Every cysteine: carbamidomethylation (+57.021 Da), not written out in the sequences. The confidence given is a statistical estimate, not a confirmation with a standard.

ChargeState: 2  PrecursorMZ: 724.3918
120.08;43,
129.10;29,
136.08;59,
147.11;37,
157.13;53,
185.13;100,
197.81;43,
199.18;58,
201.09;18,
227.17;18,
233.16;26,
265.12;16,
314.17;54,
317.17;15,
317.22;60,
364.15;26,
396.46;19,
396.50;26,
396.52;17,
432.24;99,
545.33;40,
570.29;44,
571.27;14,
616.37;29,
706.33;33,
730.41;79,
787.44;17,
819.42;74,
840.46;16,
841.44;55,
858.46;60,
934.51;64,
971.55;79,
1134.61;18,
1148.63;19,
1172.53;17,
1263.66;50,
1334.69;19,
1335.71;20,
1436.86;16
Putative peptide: IAEYLQNALN[+0.9840]GLK, high
Modifications: deamidation on N10
Calculated monoisotopic mass: 1446.7718 Da
Error: -1.9 ppm
Explained intensity: 61%
Bond coverage: 11 of 12
Assignments:
129.10: y1-18
136.08: immonium Y
147.11: y1
157.13: a2
185.13: b2
201.09: internal-AE
314.17: b3
317.22: y3
364.15: internal-AEY
432.24: y4
545.33: y5
616.37: y6
730.41: y7
841.44: y8-17
858.46: y8
971.55: y9
1134.61: y10
1263.66: y11
1334.69: y12

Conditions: Organism(s): Schistosoma mansoni. The sample: material: esophageal fragment of adult worm; time: adult, 45 days after mouse infection. Digestion enzyme: trypsin. Analysis was carried out on Q Exactive HF.